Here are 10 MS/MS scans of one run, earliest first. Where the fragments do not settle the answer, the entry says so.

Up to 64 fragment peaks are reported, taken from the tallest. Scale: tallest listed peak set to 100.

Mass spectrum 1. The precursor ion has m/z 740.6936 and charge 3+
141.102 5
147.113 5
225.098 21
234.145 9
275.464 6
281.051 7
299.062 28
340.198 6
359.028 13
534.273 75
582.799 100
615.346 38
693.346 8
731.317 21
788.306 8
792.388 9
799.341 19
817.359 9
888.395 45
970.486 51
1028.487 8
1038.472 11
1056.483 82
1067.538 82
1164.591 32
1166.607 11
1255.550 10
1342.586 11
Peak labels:
y1	147.11
y5	615.35
y8	970.49
y9	1067.54
y9(2+)	534.27
y10	1164.59
y10(2+)	582.80
b7	817.36
b8	888.40
b10	1056.48
b7-H2O	799.34
b10-H2O	1038.47
b19-H2O(2+)	1028.49
internal PNK	340.20
Likeliest peptide: KEEN[Deamidated]EVSAPAPPPEEPNKEK
Est. probability: 0.80
Also possible: nothing close

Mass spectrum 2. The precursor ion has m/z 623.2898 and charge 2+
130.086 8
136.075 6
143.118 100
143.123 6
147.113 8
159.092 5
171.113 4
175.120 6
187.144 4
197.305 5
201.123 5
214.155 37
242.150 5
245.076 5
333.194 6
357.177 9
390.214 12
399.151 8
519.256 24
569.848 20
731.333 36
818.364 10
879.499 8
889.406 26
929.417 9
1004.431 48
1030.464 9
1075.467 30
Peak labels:
y1	147.11
y2	333.19
y3	390.21
y4	519.26
y6	731.33
y7	818.36
y8	889.41
y9	1004.43
y10	1075.47
b1	171.11
b2	242.15
b3	357.18
y1-NH3	130.09
a1	143.12
a2	214.16
internal DE	245.08
internal PDEG	399.15
imm(W)	159.09
Likeliest peptide: [Carbamidomethyl]-IADASPDEGWK
Est. probability: 0.85
Also possible: nothing close

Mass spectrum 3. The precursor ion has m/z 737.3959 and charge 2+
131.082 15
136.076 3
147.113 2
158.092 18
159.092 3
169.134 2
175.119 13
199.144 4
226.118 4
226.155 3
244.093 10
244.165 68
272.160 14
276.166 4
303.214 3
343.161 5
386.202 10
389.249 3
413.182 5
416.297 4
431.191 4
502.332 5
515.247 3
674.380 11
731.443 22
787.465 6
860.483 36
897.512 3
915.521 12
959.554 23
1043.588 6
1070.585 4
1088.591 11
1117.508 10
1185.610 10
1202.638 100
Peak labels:
y1	175.12
y2	276.17
y3	389.25
y4	502.33
y6	731.44
y7	860.48
y8	959.55
y9	1088.59
y10	1202.64
b2	272.16
b3	386.20
b4	515.25
y1-NH3	158.09
y9-H2O	1070.59
y10-NH3	1185.61
a1	131.08
a2	244.17
internal NE	244.09
internal NEV	343.16
Likeliest peptide: [Carbamidomethyl]-TINEVETQILTR
Est. probability: 0.45
Also possible: nothing close

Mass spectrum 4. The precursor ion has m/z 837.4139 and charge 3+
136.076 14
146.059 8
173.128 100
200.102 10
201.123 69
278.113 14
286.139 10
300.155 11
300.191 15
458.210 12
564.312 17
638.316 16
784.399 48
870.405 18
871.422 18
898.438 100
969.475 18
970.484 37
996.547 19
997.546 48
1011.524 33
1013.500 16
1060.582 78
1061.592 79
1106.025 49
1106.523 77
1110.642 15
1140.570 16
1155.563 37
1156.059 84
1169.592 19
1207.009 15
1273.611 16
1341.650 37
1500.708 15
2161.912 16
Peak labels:
y4	564.31
y6	784.40
y7	898.44
y8	1011.52
y9	1140.57
y12	1341.65
y19(2+)	1106.03
y20(2+)	1155.56
b2	201.12
b3	300.19
b10	1169.59
a2	173.13
internal WDR	458.21
imm(Y)	136.08
y19(2+) iso1	1106.52
y20(2+) iso1	1156.06
Likeliest peptide: TVVWDRPTVDGGSEINGYFLER
Est. probability: 0.90
Also possible: nothing close

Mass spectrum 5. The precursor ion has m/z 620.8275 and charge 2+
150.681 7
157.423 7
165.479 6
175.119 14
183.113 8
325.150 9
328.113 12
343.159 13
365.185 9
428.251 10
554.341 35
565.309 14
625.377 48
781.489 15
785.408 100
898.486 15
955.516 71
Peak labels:
y1	175.12
y4	554.34
y5	625.38
y6	785.41
y7	898.49
y8	955.52
b4	343.16
b4-H2O	325.15
Likeliest peptide: DGLGLC[Carbamidomethyl]ALIH[Oxidation]R
Est. probability: 0.70
Also possible: nothing close

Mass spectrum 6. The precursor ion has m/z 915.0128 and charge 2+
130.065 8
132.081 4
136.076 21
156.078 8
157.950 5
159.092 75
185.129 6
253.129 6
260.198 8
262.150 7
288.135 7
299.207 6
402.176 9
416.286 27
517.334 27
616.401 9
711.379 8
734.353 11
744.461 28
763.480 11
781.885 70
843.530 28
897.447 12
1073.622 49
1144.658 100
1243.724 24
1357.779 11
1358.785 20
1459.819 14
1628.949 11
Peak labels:
y2	260.20
y3	416.29
y4	517.33
y5	616.40
y6	744.46
y7	843.53
y9	1073.62
y10	1144.66
y11	1243.72
y12	1357.78
b2	185.13
internal WT	288.14
internal WTN	402.18
imm(W)	159.09
Likeliest peptide: LAWTNVATEVQVTK[Formyl]LK
Est. probability: 0.90
Also possible: nothing close

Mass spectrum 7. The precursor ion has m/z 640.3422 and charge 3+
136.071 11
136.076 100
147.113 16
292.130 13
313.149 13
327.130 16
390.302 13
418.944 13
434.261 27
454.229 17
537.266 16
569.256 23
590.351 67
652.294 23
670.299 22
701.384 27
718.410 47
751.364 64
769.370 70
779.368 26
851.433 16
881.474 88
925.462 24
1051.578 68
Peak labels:
y1	147.11
y4	434.26
y5	590.35
y6	718.41
y7	881.47
y9	1051.58
b5	569.26
b6	670.30
b7	769.37
b9	925.46
y6-NH3	701.38
b6-H2O	652.29
b7-H2O	751.36
internal YQ	292.13
internal PLNE	454.23
imm(Y)	136.08
Likeliest peptide: DPLNETVVGLYQK[Formyl]SSLK
Est. probability: 0.90
Also possible: nothing close

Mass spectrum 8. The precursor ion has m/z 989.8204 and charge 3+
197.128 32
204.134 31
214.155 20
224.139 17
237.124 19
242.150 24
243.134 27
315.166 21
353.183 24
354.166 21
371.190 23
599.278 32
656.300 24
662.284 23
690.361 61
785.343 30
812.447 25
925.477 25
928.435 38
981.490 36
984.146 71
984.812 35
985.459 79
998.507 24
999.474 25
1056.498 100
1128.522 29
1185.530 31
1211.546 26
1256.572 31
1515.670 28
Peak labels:
y2	204.13
y5	656.30
y6	785.34
y8	985.46
y9	1056.50
y10	1185.53
y11	1256.57
b2	242.15
b3	371.19
b7	812.45
y3-H2O	315.17
b2-H2O	224.14
b3-H2O	353.18
b3-NH3	354.17
a2	214.16
parent-NH3(3+)	984.15
internal LE	243.13
Likeliest peptide: QLEAEKLELQSALEEAEASLEH[Carbamidomethyl]EEGK
Est. probability: 0.20
Also possible: QLEAEKLELQSALEEAEASLE[Carbamidomethyl]HEEGK (0.05); QLEAEKLELQSALEEAEASLEHE[Carbamidomethyl]EGK (0.05)

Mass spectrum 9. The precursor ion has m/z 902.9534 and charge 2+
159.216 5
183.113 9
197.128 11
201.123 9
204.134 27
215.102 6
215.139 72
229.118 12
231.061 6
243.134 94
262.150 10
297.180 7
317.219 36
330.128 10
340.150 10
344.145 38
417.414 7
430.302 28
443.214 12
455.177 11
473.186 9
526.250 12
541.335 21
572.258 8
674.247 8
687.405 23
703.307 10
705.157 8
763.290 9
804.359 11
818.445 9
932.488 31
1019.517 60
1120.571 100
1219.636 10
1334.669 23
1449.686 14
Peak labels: none made
Likeliest peptide: no reliable match

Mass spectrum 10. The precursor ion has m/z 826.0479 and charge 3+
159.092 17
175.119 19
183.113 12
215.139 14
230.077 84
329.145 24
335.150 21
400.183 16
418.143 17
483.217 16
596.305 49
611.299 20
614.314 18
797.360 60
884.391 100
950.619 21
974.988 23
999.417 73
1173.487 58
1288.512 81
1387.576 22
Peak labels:
y1	175.12
y2	335.15
y4	611.30
y6	797.36
y7	884.39
y8	999.42
y10	1173.49
y11	1288.51
y12	1387.58
b2	230.08
b3	329.15
b4	400.18
b6	614.31
b5-H2O	483.22
b6-H2O	596.31
internal TL	215.14
Likeliest peptide: N[Deamidated]NVATLVFTQVDSSDSGEYIC[Carbamidomethyl]R
Est. probability: 0.75
Also possible: NN[Deamidated]VATLVFTQVDSSDSGEYIC[Carbamidomethyl]R (0.25)

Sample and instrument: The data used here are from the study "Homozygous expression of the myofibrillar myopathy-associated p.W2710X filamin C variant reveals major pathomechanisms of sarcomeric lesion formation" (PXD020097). The sample derives from Mus musculus. The study examines homozygous knock-in mice carrying the myofibrillar myopathy-associated filamin C p.W2711X truncation to uncover mechanisms of sarcomeric lesion formation. Type I and type II fibers were laser-microdissected from soleus muscle of homozygous and wild-type mice and compared by label-free spectral-counting proteomics. Experimental condition: material: soleus muscle fiber sarcoplasm, laser-microdissected; extract: tryptic digest. The peptides result from digestion with trypsin. Recorded on Q Exactive.